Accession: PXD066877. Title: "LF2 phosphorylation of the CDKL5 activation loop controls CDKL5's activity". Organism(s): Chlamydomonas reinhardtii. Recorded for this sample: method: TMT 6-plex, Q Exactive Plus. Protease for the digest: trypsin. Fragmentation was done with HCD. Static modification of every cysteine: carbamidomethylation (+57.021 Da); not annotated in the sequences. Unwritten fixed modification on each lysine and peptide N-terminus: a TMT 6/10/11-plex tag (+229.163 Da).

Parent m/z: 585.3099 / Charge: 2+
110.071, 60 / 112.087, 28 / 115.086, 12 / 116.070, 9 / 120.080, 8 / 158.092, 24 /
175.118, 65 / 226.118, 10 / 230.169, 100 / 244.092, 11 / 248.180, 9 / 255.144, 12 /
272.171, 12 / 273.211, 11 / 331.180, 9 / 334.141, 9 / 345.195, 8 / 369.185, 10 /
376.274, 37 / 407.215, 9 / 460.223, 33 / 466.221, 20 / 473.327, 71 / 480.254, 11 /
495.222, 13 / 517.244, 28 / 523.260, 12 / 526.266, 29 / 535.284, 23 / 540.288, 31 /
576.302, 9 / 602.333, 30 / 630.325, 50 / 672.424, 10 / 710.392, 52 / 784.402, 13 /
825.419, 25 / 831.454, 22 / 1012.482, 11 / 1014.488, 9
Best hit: DDGLPGPGGR (0.99)
PTMs: only the fixed ones; Elemental formula: C46[13C]4H81N14[15N]O17; Error: +1.1 ppm; Cleavages seen: 6 of 9; From protein: Uncharacterized protein (CHLRE_05g234640v5, A0A2K3DSM6); Protein's organism: Chlamydomonas reinhardtii; Neutral mass: 1168.605 Da; Residues whose order the peaks leave open: P5-G6, P7-G9
Matched peaks: 175.118 (y1), 540.288 (y6), 710.392 (y8), 825.419 (y9), 345.195 (b1), 460.223 (b2), 517.244 (b3), 630.325 (b4), 784.402 (b6), 158.092 (y1-NH3), 369.185 (y4-NH3), 523.260 (y6-NH3), 602.333 (a4), 576.302 (p-H2O++), 112.087 (imm R-NH3), 230.169 (tag ion)